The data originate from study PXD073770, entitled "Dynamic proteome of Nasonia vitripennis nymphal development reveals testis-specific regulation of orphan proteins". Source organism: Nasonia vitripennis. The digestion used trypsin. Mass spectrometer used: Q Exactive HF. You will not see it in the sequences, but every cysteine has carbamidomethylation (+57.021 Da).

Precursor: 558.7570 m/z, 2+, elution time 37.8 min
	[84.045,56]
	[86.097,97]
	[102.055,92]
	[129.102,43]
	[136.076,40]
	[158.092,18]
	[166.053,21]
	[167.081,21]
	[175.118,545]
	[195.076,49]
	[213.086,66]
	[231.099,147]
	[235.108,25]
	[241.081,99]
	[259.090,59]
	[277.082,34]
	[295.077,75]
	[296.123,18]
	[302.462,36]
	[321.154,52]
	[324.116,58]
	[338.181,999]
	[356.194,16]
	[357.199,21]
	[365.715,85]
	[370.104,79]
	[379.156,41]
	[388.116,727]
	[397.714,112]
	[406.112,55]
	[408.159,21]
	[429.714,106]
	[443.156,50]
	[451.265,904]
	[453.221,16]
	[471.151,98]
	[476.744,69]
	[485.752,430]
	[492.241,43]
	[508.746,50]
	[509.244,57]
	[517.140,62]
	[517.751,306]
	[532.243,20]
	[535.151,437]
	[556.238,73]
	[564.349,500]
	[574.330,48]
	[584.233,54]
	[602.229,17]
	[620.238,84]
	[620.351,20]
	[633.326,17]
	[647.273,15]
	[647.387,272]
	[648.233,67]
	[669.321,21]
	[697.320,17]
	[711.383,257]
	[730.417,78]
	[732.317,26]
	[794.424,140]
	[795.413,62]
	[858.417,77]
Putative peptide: EEM(ox)M(ox)LLYR 99%
PTMs: oxidation on M3 and oxidation on M4 | Chemical formula: C47H77N11O16S2 | Calculated mass: 1115.4991 Da | Mass error: +0.3 ppm | Explained intensity: 72% | Cleavages seen: 6 of 7 | Precursor neutral mass: 1115.499 Da
Ion assignments: 175.118 (y1) | 338.181 (y2) | 451.265 (y3) | 564.349 (y4) | 711.383 (y5) | 356.194 (y5²⁺) | 858.417 (y6) | 429.714 (y6²⁺) | 259.090 (b2) | 158.092 (y1-NH3) | 321.154 (y2-NH3) | 647.387 (y5-CH4SO) | 794.424 (y6-CH4SO) | 397.714 (y6-CH4SO²⁺) | 241.081 (b2-H2O) | 388.116 (b3-H2O) | 535.151 (b4-H2O) | 648.233 (b5-H2O) | 102.055 (a1) | 231.099 (a2) | 277.082 (internal-EM(ox)) | 295.077 (internal-M(ox)M(ox)) | 408.159 (internal-M(ox)M(ox)L) | 84.045 (imm(E-H2O)) | 86.097 (imm(L/I)) | 136.076 (imm(Y))